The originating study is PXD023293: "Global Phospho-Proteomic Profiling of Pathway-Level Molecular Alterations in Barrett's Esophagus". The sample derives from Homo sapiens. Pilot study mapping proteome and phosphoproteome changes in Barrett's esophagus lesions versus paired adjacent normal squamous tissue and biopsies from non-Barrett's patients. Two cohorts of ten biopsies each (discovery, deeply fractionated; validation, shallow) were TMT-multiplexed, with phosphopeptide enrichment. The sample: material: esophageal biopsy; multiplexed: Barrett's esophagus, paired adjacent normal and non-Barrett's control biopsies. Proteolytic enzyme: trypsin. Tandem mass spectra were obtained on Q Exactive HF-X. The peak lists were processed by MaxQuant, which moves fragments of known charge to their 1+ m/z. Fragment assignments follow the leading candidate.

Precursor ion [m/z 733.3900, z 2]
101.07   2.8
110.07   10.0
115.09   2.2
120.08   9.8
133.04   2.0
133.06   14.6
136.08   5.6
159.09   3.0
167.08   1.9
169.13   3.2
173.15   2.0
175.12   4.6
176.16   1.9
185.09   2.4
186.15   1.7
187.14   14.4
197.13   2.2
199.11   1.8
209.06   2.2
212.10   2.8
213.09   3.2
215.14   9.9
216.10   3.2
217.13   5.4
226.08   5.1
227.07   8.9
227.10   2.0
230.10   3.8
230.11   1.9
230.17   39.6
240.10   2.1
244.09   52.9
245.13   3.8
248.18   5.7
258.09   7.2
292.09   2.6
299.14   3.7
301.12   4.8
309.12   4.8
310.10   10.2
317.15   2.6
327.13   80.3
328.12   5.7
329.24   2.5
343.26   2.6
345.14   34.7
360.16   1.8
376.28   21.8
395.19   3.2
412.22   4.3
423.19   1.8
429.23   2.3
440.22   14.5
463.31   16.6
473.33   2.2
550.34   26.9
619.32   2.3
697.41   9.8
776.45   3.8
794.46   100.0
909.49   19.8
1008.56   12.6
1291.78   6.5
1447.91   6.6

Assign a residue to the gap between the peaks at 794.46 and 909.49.
For a gap of 115.03, the match is aspartate (D), with residue mass 115.03.

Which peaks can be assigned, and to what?
376.28 y1 | 463.31 y2 | 550.34 y3 | 697.41 y4 | 794.46 y5 | 909.49 y6 | 1008.56 y7 | 244.09 b2 | 345.14 b3 | 776.45 y5-H2O | 226.08 b2-H2O | 227.07 b2-NH3 | 327.13 b3-H2O | 328.12 b3-NH3 | 440.22 b4-H2O | 216.10 a2 | 317.15 a3 | 185.09 DP-CO internal | 187.14 TI-CO internal | 197.13 TI-H2O internal | 212.10 QT-H2O internal | 213.09 DP internal | 215.14 TI internal | 217.13 PF-CO internal | 230.11 QT internal | 245.13 PF internal | 360.16 DPF internal | 429.23 TIVD internal | 101.07 immonium Q | 120.08 immonium F | 230.17 intact tag

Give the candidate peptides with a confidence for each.
1) DQTIVDPFSSK(tmt) - very strong